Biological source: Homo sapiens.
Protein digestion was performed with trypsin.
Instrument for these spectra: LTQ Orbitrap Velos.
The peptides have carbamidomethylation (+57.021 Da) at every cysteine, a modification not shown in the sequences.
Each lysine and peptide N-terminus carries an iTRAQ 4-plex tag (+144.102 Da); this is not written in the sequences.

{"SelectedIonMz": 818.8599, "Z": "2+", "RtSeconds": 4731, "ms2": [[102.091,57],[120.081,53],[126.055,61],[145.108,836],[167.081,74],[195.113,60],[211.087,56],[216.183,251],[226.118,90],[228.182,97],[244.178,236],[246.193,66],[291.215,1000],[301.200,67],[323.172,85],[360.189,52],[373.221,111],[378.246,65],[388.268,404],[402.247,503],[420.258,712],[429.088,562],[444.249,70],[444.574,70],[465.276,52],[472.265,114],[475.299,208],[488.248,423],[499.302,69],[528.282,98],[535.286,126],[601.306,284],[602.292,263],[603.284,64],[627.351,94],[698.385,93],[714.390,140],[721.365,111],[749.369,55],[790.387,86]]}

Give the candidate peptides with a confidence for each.
VEDNFS[Phospho]WDEK
Probability correct: 0.99

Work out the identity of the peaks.
291.22 y1, 145.11 whole tag, 420.26 y2, 402.25 y2-H2O, 488.25 b3, 602.29 b4, 216.18 a1, 244.18 b1, 535.29 y3, 373.22 b2, 721.37 y4, 790.39 y5-H3PO4, 120.08 imm(F)

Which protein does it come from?
Zinc finger protein 397 (ZNF397, Q8NF99), residues 26 to 35.

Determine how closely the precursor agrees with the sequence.
A theoretical m/z of 818.8604 puts the error at -0.6 ppm.

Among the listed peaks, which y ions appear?
y1, y2, y3 and y4.